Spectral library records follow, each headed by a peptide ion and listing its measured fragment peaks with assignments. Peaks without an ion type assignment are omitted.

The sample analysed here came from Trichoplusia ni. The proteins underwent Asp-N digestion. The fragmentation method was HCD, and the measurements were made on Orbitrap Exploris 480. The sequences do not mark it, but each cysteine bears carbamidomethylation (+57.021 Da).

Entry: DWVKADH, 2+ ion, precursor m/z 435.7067
156.077 43 y1
274.119 100 a2
302.114 66 b2
470.236 66 y4
569.306 64 y5
Certainty: good